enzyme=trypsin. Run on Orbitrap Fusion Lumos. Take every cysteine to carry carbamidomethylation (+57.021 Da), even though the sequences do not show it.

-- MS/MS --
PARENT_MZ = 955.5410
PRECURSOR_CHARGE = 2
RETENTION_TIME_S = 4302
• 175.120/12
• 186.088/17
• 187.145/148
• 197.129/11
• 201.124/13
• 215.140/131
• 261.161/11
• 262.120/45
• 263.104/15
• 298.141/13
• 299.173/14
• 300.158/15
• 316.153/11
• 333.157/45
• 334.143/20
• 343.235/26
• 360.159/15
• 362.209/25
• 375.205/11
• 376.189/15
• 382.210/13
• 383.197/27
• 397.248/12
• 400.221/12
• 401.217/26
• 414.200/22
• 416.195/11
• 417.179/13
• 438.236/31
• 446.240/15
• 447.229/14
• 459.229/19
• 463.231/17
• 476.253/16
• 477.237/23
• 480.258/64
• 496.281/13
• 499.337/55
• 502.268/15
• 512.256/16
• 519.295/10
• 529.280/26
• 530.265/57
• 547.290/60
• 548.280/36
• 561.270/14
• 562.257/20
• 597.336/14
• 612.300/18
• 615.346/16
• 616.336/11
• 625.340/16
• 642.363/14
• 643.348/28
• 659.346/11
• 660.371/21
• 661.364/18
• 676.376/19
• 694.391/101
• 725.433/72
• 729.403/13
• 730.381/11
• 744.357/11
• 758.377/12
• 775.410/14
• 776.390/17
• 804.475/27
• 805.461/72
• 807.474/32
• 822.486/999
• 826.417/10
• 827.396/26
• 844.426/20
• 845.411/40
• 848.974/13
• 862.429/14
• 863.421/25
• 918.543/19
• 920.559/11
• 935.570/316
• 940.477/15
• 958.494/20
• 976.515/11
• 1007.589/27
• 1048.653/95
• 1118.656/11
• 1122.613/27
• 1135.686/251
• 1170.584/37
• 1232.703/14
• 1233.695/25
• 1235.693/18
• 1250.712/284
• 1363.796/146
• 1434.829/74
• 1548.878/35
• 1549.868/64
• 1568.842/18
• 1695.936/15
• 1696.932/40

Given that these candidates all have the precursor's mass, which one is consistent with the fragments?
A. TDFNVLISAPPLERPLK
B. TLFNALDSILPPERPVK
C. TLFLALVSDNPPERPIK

Option: B; peptide: TLFNALDSILPPERPVK. Matches among the b and y ions: 0 for A, 18 for B and 4 for C.

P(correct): 99%
Fragment ions:
* 186.088 = internal-NA
* 187.145 = a2
* 197.129 = b2-H2O
* 201.124 = internal-SI
* 215.140 = b2
* 261.161 = internal-LF
* 262.120 = internal-FN
* 298.141 = internal-LDS-H2O
* 299.173 = internal-NAL
* 300.158 = internal-ALD
* 316.153 = internal-LDS
* 333.157 = internal-FNA
* 343.235 = y3
* 362.209 = b3
* 375.205 = internal-LFN
* 414.200 = internal-NALD
* 446.240 = internal-LFNA
* 459.229 = b4-NH3
* 476.253 = b4
* 480.258 = internal-PPER
* 499.337 = y4
* 519.295 = a5
* 529.280 = b5-H2O
* 530.265 = b5-NH3
* 547.290 = b5
* 642.363 = b6-H2O
* 643.348 = b6-NH3
* 660.371 = b6
* 676.376 = internal-PPERPV
* 725.433 = y6
* 758.377 = b7-NH3
* 804.475 = y7-H2O
* 805.461 = y7-NH3
* 822.486 = y7
* 844.426 = b8-H2O
* 845.411 = b8-NH3
* 862.429 = b8
* 918.543 = y8-NH3
* 935.570 = y8
* 958.494 = b9-NH3
* 1048.653 = y9
* 1118.656 = y10-NH3
* 1135.686 = y10
* 1232.703 = y11-H2O
* 1233.695 = y11-NH3
* 1250.712 = y11
* 1363.796 = y12
* 1434.829 = y13
* 1548.878 = y14
* 1549.868 = y14 M+1
* 1695.936 = y15